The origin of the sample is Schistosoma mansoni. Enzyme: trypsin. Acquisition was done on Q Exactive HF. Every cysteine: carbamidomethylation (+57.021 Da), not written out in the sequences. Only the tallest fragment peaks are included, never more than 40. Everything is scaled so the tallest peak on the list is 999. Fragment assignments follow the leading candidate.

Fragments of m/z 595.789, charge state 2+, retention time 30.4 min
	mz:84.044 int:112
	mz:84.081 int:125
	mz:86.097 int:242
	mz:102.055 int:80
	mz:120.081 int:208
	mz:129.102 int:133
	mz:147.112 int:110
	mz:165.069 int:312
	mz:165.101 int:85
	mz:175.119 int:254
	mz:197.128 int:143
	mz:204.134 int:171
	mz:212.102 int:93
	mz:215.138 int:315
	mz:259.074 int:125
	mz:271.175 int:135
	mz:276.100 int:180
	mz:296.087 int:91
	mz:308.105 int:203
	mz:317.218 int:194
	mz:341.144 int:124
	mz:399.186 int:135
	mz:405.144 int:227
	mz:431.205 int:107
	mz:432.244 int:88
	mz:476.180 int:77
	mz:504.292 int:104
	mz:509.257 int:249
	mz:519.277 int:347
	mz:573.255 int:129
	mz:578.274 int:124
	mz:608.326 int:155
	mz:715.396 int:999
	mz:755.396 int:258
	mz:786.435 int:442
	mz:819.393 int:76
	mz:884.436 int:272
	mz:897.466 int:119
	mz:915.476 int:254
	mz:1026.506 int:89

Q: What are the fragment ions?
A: 147.112 is y_1; 204.134 is y_2; 317.218 is y_3; 432.244 is y_4; 519.277 is y_5; 715.396 is y_7; 786.435 is y_8; 915.476 is y_9; 276.100 is b_2; 405.144 is b_3; 476.180 is b_4; 129.102 is y_1-H2O; 897.466 is y_9-H2O; 1026.506 is y_10-NH3; 212.102 is b_2-CH4SO; 259.074 is b_2-NH3; 341.144 is b_3-CH4SO; 197.128 is internal-PV; 399.186 is internal-PVSD; 84.044 is imm(E-H2O); 84.081 is imm(K-NH3); 86.097 is imm(L/I); 102.055 is imm(E)

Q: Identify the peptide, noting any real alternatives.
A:
- M(ox)QEAPVSDLGK (very high, 99%)

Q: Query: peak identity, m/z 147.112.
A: The peak at m/z 147.112 is the ion y_1, which here means the last residue (K), charge 1+.

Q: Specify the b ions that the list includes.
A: b2, b3 and b4.